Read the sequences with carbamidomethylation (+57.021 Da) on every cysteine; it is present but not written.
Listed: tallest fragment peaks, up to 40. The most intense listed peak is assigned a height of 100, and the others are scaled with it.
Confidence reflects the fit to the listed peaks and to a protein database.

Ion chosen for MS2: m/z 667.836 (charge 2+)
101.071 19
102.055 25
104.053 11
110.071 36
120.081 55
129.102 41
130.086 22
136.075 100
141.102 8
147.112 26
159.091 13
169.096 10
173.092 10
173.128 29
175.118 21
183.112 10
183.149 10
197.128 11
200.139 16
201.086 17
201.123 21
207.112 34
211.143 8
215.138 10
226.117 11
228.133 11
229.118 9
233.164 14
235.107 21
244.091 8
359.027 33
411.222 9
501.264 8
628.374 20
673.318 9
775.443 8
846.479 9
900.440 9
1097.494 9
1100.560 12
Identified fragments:
immonium F: 120.081
y1-H2O: 129.102
y1-NH3: 130.086
immonium Y: 136.075
y1: 147.112
a2: 207.112
b2: 235.107
y3: 411.222
y5: 673.318
y7: 900.440
y9: 1100.560
Peptide: YASLNLFDTYK (99%)
PTMs: none
Formula: C63H91N13O19
Theoretical neutral mass: 1333.6554 Da
Intensity explained: 44%
Protein: Proline-rich coiled-coil 2A (prrc2a, A0A671WYK0)
Location: 18-28
Protein's organism: Sparus aurata
Precursor neutral mass: 1333.657 Da

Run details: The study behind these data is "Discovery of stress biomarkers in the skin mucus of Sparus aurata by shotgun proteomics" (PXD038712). Source organism: Sparus aurata. Sample conditions: material: skin mucus; treatment: hypoxia. Proteolytic enzyme: trypsin. Acquired on Q Exactive.